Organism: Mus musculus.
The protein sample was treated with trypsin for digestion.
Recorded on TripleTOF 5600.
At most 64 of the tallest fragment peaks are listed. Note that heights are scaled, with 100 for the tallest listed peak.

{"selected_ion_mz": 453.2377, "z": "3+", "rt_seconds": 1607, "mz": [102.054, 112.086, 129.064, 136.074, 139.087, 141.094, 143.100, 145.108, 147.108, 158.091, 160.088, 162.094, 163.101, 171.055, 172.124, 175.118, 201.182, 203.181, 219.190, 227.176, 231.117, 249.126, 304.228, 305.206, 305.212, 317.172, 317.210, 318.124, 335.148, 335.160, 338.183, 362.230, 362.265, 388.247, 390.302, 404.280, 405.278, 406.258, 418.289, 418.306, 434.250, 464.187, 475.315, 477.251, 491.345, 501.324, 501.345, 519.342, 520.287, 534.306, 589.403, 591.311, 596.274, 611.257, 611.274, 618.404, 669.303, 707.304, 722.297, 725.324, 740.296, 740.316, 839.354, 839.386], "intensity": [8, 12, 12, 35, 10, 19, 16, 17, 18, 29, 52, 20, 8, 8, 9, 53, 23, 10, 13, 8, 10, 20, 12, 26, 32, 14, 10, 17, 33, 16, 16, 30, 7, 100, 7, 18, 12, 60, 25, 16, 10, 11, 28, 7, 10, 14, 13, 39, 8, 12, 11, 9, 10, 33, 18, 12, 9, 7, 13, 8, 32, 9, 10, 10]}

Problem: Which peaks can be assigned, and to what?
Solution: 175.12 y1 +R; 335.15 y2 +C(cam); 464.19 y3 +E; 611.26 y4 +F; 740.30 y5 +E; 839.35 y6 +V; 406.26 b1 +(itraq8)-T; 519.34 b2 +I; 618.40 b3 +V; 158.09 y1-NH3; 318.12 y2-NH3; 722.30 y5-H2O; 501.32 b2-H2O; 491.35 a2; 102.05 imm. E; 112.09 imm. R-NH3; 305.21 tag ion

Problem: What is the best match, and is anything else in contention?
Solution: (itraq8)-TIVEFEC(cam)R
Assignment confidence: high
Other possibilities: n/a

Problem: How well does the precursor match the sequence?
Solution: Calculation gives m/z 453.2411, hence an error of -7.5 ppm.

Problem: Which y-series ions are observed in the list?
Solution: y1, y2, y3, y4, y5 and y6.

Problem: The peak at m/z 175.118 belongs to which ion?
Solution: m/z 175.118 is identified as y1, representing the last residue (R), charge 1+.